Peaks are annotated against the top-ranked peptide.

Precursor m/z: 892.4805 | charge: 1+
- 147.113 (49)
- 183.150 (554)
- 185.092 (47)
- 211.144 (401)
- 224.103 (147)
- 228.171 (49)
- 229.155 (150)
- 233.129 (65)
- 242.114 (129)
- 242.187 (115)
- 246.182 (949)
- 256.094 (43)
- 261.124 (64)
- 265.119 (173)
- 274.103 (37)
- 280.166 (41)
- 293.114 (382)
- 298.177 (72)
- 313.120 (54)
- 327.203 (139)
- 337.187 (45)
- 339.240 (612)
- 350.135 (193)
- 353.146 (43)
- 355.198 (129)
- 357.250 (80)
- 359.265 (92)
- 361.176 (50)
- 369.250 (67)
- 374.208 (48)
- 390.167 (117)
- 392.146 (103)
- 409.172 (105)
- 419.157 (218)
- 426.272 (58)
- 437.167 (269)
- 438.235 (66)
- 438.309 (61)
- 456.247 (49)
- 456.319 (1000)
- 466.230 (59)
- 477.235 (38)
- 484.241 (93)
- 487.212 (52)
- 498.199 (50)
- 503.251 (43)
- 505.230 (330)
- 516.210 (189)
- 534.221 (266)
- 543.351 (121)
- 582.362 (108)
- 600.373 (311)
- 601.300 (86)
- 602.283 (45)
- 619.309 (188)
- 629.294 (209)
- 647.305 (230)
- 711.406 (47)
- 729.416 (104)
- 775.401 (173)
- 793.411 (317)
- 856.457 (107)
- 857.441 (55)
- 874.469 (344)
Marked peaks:
246.182 y2
359.265 y3
456.319 y4
543.351 y5
600.373 y6
729.416 y7
293.114 b2
350.135 b3
437.167 b4
534.221 b5
647.305 b6
775.401 b7
228.171 y2-H2O
438.309 y4-H2O
582.362 y6-H2O
711.406 y7-H2O
419.157 b4-H2O
516.210 b5-H2O
629.294 b6-H2O
265.119 a2
409.172 a4
619.309 a6
874.469 prec-H2O
183.150 internal-PI-CO
185.092 internal-SP
211.144 internal-PI
224.103 internal-GSP-H2O
242.114 internal-GSP
242.187 internal-IK
256.094 internal-EGS-H2O
274.103 internal-EGS
280.166 internal-SPI-H2O
298.177 internal-SPI
339.240 internal-PIK
355.198 internal-GSPI
426.272 internal-SPIK
Leading candidate: YEGSPIKV (prob. 99%)
Modified residues: none; Cleavages seen: 7 of 7; Organism: Homo sapiens; Residues whose order the peaks leave open: none

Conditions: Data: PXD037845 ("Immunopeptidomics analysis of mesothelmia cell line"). Sample: Homo sapiens. Prep note: protease digestion skipped. The peptides were measured on Orbitrap Fusion.